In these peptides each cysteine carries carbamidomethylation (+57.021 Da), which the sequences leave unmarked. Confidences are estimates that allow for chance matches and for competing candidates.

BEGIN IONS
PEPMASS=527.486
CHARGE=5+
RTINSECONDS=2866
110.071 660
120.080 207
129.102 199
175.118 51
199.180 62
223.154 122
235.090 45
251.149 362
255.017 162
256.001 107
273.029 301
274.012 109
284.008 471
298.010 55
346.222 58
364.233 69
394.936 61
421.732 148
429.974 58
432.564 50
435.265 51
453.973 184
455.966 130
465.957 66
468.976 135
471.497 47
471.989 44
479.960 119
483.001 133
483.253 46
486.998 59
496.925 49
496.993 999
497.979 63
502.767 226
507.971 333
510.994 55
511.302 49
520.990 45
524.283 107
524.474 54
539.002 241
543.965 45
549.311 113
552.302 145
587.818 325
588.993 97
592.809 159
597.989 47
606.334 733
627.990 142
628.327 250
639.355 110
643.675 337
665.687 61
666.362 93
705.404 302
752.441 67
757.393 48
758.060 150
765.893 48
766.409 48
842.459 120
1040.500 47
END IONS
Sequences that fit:
* HLIFQLHDVAFKDNIHVGNFLR (confident)
Calculated monoisotopic mass: 2632.4027 Da
Protein: DNA-directed primase/polymerase protein (PRIMPOL, Q96LW4)
Organism: Homo sapiens
Neutral mass: 2632.394 Da
Order not fixed by the main ion series: H1-L2, H7-D8, F11-K12, D13-I15, F20-L21
Labelled peaks:
| m/z | ion |
|---|---|
| 110.071 | imm H |
| 120.080 | imm F |
| 175.118 | y1 |
| 223.154 | a2 |
| 251.149 | b2 |
| 346.222 | b3-18 |
| 364.233 | b3 |
| 421.732 | y7(2+) |
| 435.265 | y3 |
| 502.767 | b8(2+) |
| 511.302 | b4 |
| 543.965 | y14(3+) |
| 549.311 | y4 |
| 552.302 | b9(2+) |
| 587.818 | b10(2+) |
| 592.809 | y10(2+) |
| 597.989 | b15(3+) |
| 606.334 | y5 |
| 627.990 | y16(3+) |
| 628.327 | y16(3+)+i |
| 639.355 | b5 |
| 643.675 | b16(3+) |
| 665.687 | y17(3+) |
| 705.404 | y6 |
| 752.441 | b6 |
| 757.393 | y19(3+) |
| 842.459 | y7 |

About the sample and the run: The sample was prepared from Homo sapiens. Enzyme used for proteolysis: trypsin. The peptide ions were fragmented by HCD.